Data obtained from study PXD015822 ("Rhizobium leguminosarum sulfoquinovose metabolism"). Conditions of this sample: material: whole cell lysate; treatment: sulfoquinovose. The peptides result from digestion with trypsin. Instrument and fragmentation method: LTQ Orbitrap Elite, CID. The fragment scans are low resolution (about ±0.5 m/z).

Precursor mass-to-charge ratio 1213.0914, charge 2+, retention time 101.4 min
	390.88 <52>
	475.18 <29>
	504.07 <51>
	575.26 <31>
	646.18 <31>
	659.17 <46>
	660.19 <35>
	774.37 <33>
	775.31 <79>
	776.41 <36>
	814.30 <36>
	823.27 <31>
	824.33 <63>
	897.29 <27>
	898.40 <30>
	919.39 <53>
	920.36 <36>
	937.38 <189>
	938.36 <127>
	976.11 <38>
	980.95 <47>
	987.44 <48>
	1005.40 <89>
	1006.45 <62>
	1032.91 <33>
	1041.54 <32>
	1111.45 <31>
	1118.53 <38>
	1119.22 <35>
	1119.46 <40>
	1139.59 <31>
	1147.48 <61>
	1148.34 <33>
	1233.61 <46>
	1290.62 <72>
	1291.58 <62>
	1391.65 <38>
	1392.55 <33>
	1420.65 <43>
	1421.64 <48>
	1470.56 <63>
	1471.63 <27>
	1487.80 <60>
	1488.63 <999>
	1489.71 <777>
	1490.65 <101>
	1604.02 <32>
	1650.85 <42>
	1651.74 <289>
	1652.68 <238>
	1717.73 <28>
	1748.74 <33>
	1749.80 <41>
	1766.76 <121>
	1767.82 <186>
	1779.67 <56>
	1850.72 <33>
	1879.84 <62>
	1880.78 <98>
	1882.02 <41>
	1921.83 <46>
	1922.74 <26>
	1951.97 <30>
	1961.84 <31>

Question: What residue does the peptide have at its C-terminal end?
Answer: Arginine, i.e. R.

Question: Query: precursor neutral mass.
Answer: Multiplying (m/z − 1.00728) by 2 gives a neutral mass of 2424.168 Da.

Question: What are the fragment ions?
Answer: 504.07 (y4+) | 575.26 (y5+) | 775.31 (y7+) | 1005.40 (y9+) | 1118.53 (y10+) | 1233.61 (y11+) | 1290.62 (y12+) | 1391.65 (y13+) | 1488.63 (y14+) | 1651.74 (y15+) | 1766.76 (y16+) | 1879.84 (y17+) | 976.11 (y18++) | 475.18 (b4+) | 659.17 (b6+) | 774.37 (b7+) | 937.38 (b8+) | 1420.65 (b13+) | 1650.85 (b15+) | 1779.67 (b16+) | 1850.72 (b17+) | 1921.83 (b18+) | 987.44 (y9-H2O+) | 1470.56 (y14-H2O+) | 1748.74 (y16-H2O+) | 1749.80 (y16-NH3+) | 919.39 (b8-H2O+) | 776.41 (y7+ iso1) | 938.36 (b8+ iso1) | 1291.58 (y12+ iso1) | 1392.55 (y13+ iso1) | 1489.71 (y14+ iso1) | 1652.68 (y15+ iso1) | 1922.74 (b18+ iso1)

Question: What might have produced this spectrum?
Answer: VFDLALDYPTGDITEEAALSER
Confidence: 99%
Competing matches: none in contention

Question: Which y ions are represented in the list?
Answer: y4, y5, y7, y9, y10, y11, y12, y13, y14, y15, y16, y17 and y18.

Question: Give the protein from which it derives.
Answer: Nicotinate-nucleotide--dimethylbenzimidazole phosphoribosyltransferase (cobT, B5ZSC4, Rhizobium leguminosarum), residues 117 to 138; number of other genes with the same peptide: 1.